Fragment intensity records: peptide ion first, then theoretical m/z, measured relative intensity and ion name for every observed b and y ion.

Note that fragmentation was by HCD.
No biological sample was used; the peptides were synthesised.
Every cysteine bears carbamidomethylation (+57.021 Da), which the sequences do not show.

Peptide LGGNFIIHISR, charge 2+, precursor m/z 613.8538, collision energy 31
(171.1128,118) (b2)
(175.1190,476) (y1)
(262.1510,208) (y2)
(342.1772,136) (b4)
(375.2350,187) (y3)
(489.2456,133) (b5)
(512.2939,783) (y4)
(528.8011,182) (y9 2+)
(557.3118,481) (y10 2+)
(625.3780,999) (y5)
(738.4621,748) (y6)
(885.5305,266) (y7)
(1113.6163,225) (y10)

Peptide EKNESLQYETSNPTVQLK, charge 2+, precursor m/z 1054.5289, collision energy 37
(147.1128,260) (y1)
(258.1448,196) (b2)
(260.1969,324) (y2)
(372.1878,291) (b3)
(388.2554,417) (y3)
(487.3239,351) (y4)
(501.2303,141) (b4)
(588.2624,59) (b5)
(588.3715,86) (y5)
(685.4243,999) (y6)
(701.3464,86) (b6)
(712.3204,44) (b12 2+)
(799.4672,136) (y7)
(829.4050,118) (b7)
(886.4993,107) (y8)
(987.5469,190) (y9)
(992.4683,57) (b8)
(1116.5895,138) (y10)
(1121.5110,53) (b9)
(1222.5586,29) (b10)
(1279.6528,191) (y11)
(1309.5907,18) (b11)
(1407.7114,85) (y12)
(1423.6335,58) (b12)
(1520.7955,26) (y13)

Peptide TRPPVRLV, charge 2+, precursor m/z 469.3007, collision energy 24
(118.0863,20) (y1)
(231.1703,21) (y2)
(258.1561,505) (b2)
(340.7263,174) (y6 2+)
(354.2192,132) (b6 2+)
(410.7612,82) (b7 2+)
(418.7769,25) (y7 2+)
(551.3300,16) (b5)
(680.4454,999) (y6)

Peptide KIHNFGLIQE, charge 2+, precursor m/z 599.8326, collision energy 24
(148.0604,104) (y1)
(242.1863,46) (b2)
(276.1190,566) (y2)
(349.1927,8) (b6 2+)
(379.2452,147) (b3)
(389.2031,124) (y3)
(405.7347,157) (b7 2+)
(462.2767,333) (b8 2+)
(493.2881,55) (b4)
(502.2871,14) (y4)
(526.3060,999) (b9 2+)
(559.3086,38) (y5)
(640.3566,69) (b5)
(697.3780,36) (b6)
(706.3770,40) (y6)
(810.4621,333) (b7)
(820.4199,52) (y7)
(923.5461,667) (b8)
(957.4789,49) (y8)
(1051.6047,58) (b9)
(1070.5629,12) (y9)

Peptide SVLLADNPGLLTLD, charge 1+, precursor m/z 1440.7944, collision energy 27
(187.1077,16) (b2)
(300.1918,102) (b3)
(413.2758,61) (b4)
(461.2606,12) (y4)
(484.3130,50) (b5)
(599.3399,53) (b6)
(713.3828,119) (b7)
(728.4189,999) (y7)
(810.4356,28) (b8)
(842.4618,71) (y8)
(867.4570,110) (b9)
(980.5411,224) (b10)
(1093.6252,124) (b11)
(1141.6100,23) (y11)
(1194.6729,66) (b12)

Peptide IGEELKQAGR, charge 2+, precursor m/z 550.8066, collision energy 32
(171.1128,150) (b2)
(175.1190,106) (y1)
(232.1404,65) (y2)
(300.1554,112) (b3)
(303.1775,173) (y3)
(336.7112,40) (y6 2+)
(401.2325,55) (y7 2+)
(429.1980,217) (b4)
(431.2361,339) (y4)
(465.7538,162) (y8 2+)
(494.2645,999) (y9 2+)
(542.2820,275) (b5)
(559.3311,470) (y5)
(672.4152,367) (y6)
(801.4577,235) (y7)
(926.4942,25) (b9)
(930.5003,93) (y8)
(987.5218,281) (y9)

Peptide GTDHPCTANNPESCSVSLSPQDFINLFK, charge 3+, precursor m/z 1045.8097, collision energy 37
(147.1128,165) (y1)
(294.1812,340) (y2)
(385.1503,29) (b7 2+)
(407.2653,127) (y3)
(411.1623,238) (b4)
(521.3082,462) (y4)
(534.7118,174) (b10 2+)
(561.3031,125) (y9 2+)
(583.2382,115) (b11 2+)
(634.3923,193) (y5)
(647.7595,47) (b12 2+)
(668.2457,106) (b6)
(691.2755,42) (b13 2+)
(769.2933,125) (b7)
(781.4607,259) (y6)
(840.3305,175) (b8)
(896.4876,181) (y7)
(954.3734,392) (b9)
(1024.5463,42) (y8)
(1068.4164,999) (b10)
(1121.5990,638) (y9)
(1208.6310,390) (y10)
(1294.5117,183) (b12)
(1321.7151,97) (y11)
(1381.5437,46) (b13)
(1408.7471,218) (y12)

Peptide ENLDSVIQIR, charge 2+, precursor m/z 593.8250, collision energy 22
(175.1190,214) (y1)
(244.0928,423) (b2)
(288.2030,261) (y2)
(357.1768,154) (b3)
(416.2616,626) (y3)
(472.2038,78) (b4)
(472.2822,82) (y8 2+)
(529.3456,999) (y4)
(559.2358,47) (b5)
(628.4141,329) (y5)
(658.3043,62) (b6)
(715.4461,537) (y6)
(771.3883,27) (b7)
(830.4730,647) (y7)
(899.4469,22) (b8)
(943.5571,273) (y8)
(1012.5309,27) (b9)

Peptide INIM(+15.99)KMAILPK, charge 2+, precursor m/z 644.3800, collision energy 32
(147.1128,113) (y1)
(228.1343,360) (b2)
(244.1656,999) (y2)
(341.2183,82) (b3)
(357.2496,139) (y3)
(466.2588,10) (b8 2+)
(470.3337,22) (y4)
(474.2745,44) (y8 2+)
(488.2537,51) (b4)
(530.8165,111) (y9 2+)
(541.3708,43) (y5)
(571.3272,11) (b10 2+)
(587.8380,126) (y10 2+)
(616.3487,18) (b5)
(672.4113,93) (y6)
(747.3892,31) (b6)
(800.5063,94) (y7)
(818.4263,93) (b7)
(931.5104,124) (b8)
(947.5417,95) (y8)
(1044.5945,93) (b9)
(1060.6257,39) (y9)
(1174.6687,10) (y10)

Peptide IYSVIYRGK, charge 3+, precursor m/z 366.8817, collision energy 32
(147.1128,13) (y1)
(204.1343,37) (y2)
(262.1530,4) (y4 2+)
(277.1547,50) (b2)
(318.6950,105) (y5 2+)
(360.2354,72) (y3)
(364.1867,9) (b3)
(368.2292,40) (y6 2+)
(411.7452,33) (y7 2+)
(463.2551,4) (b4)
(493.2769,9) (y8 2+)
(523.2987,619) (y4)
(636.3828,999) (y5)
(735.4512,266) (y6)
(822.4832,286) (y7)

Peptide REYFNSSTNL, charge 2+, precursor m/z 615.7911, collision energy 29
(132.1019,567) (y1)
(246.1448,421) (y2)
(286.1510,194) (b2)
(347.1925,413) (y3)
(596.2827,637) (b4)
(710.3256,967) (b5)
(797.3577,697) (b6)
(884.3897,694) (b7)
(985.4374,999) (b8)
(1099.4803,649) (b9)

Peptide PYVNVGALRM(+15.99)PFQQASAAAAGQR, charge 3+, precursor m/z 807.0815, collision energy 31
(175.1190,130) (y1)
(261.1234,999) (b2)
(360.1918,414) (b3)
(360.1990,414) (y3)
(431.2361,116) (y4)
(474.2347,417) (b4)
(502.2732,92) (y5)
(573.3031,380) (b5)
(573.3104,380) (y6)
(644.3475,110) (y7)
(681.3553,52) (b12 2+)
(701.3617,53) (b7)
(731.3795,304) (y8)
(745.3846,58) (b13 2+)
(802.4166,310) (y9)
(803.3994,162) (y15 2+)
(888.4485,72) (b16 2+)
(895.4600,80) (y17 2+)
(923.9670,744) (b17 2+)
(923.9707,744) (y18 2+)
(930.4752,172) (y10)
(973.5049,216) (y19 2+)
(1030.5227,467) (b20 2+)
(1030.5264,467) (y20 2+)
(1058.5337,126) (y11)
(1080.0605,521) (y21 2+)
(1161.5922,117) (y22 2+)
(1302.6549,83) (y13)

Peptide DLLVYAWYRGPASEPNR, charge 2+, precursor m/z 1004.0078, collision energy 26
(175.1190,119) (y1)
(229.1183,84) (b2)
(342.2024,223) (b3)
(386.2146,597) (y3)
(441.2708,102) (b4)
(515.2573,32) (y4)
(602.2892,24) (y5)
(604.3341,55) (b5)
(675.3712,74) (b6)
(702.3444,29) (y12 2+)
(770.3792,57) (y7)
(783.8760,23) (y13 2+)
(827.4006,194) (y8)
(861.4505,31) (b7)
(889.9523,42) (y15 2+)
(946.4943,999) (y16 2+)
(983.5017,105) (y9)
(1024.5138,28) (b8)
(1180.6150,80) (b9)
(1405.7263,32) (b12)
(1621.8009,370) (b14)
(1832.8966,51) (b16)

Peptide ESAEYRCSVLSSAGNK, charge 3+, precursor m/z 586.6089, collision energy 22
(147.1128,10) (y1)
(217.0819,44) (b2)
(282.1428,46) (y6 2+)
(318.1772,66) (y3)
(338.6848,274) (y7 2+)
(388.2191,17) (y8 2+)
(389.2143,92) (y4)
(476.2463,225) (y5)
(492.1980,42) (b8 2+)
(541.7322,86) (b9 2+)
(563.2784,822) (y6)
(589.8010,152) (y11 2+)
(598.2742,69) (b10 2+)
(641.7902,19) (b11 2+)
(671.3326,332) (y12 2+)
(676.3624,999) (y7)
(735.8539,153) (y13 2+)
(771.3725,299) (y14 2+)
(775.4308,69) (y8)
(814.8885,59) (y15 2+)
(862.4629,21) (y9)
(983.3887,15) (b8)
(1082.4572,45) (b9)